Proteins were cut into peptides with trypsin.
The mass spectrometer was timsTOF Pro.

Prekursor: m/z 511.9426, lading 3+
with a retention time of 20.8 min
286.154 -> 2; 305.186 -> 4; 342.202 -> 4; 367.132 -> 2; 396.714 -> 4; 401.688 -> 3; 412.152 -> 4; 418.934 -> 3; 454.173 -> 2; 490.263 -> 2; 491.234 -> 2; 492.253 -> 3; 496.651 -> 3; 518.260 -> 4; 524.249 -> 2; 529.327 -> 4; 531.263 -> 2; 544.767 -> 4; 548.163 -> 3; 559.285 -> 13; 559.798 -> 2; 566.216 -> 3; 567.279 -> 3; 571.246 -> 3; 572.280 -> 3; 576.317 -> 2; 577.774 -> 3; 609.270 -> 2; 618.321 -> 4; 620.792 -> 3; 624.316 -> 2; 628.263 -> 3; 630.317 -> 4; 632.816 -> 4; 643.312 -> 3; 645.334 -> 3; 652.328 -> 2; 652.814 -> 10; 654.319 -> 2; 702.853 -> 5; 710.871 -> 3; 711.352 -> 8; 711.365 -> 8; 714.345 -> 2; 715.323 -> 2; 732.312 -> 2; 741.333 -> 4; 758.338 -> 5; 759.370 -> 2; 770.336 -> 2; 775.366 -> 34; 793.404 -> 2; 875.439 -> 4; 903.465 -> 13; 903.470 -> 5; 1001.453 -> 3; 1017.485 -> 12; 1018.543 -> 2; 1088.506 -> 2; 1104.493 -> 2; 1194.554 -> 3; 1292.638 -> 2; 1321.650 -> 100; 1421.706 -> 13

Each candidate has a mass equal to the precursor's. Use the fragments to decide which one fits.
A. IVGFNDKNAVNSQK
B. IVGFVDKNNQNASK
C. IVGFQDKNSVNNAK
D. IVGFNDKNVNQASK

(B)

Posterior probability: 90%
Explained peaks: 1321.65: y12+; 775.37: y7+; 559.29: y10++; 903.47: y8+; 652.81: y12-NH3++; 758.34: y7-NH3+; 305.19: y3+; 632.82: y11++; 1001.45: y9-NH3+; 710.87: y13++; 643.31: y6-H2O+; 490.26: int. FVDK; 652.33: y12-H2O++; 624.32: y11-NH3++